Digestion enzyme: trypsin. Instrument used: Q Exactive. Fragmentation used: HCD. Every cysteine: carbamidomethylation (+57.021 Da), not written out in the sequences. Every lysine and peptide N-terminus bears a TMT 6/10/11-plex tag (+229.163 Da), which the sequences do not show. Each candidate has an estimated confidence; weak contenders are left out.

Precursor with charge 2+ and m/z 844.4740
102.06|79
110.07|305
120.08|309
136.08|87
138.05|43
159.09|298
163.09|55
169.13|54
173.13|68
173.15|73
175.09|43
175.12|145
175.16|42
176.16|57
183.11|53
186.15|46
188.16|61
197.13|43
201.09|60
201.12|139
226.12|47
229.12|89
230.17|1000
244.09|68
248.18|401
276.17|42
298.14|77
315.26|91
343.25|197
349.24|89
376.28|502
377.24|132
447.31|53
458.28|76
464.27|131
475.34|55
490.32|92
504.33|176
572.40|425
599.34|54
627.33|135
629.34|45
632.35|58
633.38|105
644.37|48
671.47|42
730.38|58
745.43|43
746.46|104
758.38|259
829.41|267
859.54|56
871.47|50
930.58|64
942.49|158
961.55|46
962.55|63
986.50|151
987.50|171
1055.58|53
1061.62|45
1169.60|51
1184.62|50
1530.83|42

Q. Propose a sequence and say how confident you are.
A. FSYMAIIEGAK (firm)

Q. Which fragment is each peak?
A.
- 102.06: immonium E
- 120.08: immonium F
- 136.08: immonium Y
- 230.17: cleaved tag
- 349.24: a1
- 376.28: y1
- 377.24: b1
- 447.31: y2
- 464.27: b2
- 504.33: y3
- 599.34: a3
- 627.33: b3
- 633.38: y4
- 746.46: y5
- 758.38: b4
- 829.41: b5
- 859.54: y6
- 930.58: y7
- 942.49: b6
- 1055.58: b7
- 1061.62: y8
- 1184.62: b8